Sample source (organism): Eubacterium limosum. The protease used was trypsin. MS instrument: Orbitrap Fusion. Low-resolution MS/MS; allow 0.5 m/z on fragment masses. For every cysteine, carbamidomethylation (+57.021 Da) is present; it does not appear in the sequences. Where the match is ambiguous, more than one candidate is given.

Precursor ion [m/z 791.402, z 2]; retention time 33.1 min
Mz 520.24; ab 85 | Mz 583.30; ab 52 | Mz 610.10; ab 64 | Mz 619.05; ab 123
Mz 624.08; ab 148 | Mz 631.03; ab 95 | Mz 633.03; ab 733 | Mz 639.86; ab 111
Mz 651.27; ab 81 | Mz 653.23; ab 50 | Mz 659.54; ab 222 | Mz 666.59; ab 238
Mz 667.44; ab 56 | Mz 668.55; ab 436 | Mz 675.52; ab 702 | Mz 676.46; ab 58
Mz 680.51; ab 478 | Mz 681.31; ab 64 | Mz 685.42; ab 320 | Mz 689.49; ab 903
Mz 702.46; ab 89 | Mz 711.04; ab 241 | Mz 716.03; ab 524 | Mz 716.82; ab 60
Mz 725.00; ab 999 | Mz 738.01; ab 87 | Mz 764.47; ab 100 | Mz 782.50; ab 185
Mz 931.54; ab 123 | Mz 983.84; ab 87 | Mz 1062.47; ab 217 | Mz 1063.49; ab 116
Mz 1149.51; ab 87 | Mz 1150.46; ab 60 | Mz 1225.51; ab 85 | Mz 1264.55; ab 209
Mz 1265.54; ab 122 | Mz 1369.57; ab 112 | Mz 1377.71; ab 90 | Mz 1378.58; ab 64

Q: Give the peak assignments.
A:
* 725.00 = b14 2+
* 689.49 = b13 2+
* 633.03 = b12 2+
* 685.42 = y13 2+
* 1062.47 = b10
* 1264.55 = b12
* 782.50 = prec-H2O 2+
* 931.54 = b9
* 1265.54 = b12 isotope
* 1063.49 = b10 isotope
* 1369.57 = y13
* 764.47 = y7
* 1377.71 = b13
* 1149.51 = b11
* 520.24 = y5
* 1225.51 = y11
* 651.27 = y6
* 1378.58 = b13 isotope
* 1150.46 = b11 isotope

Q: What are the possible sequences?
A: VIGSPHLNLMSDIAD (0.99)

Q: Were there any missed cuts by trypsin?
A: It has none.

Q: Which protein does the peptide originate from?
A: Transcriptional regulator (B2M23_12845, A0AAC9QVA9), residues 102 to 116; the same sequence is also encoded elsewhere (other genes: 1).

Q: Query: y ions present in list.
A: y5, y6, y7, y11 and y13.

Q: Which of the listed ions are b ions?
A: b9, b10, b11, b12, b13 and b14.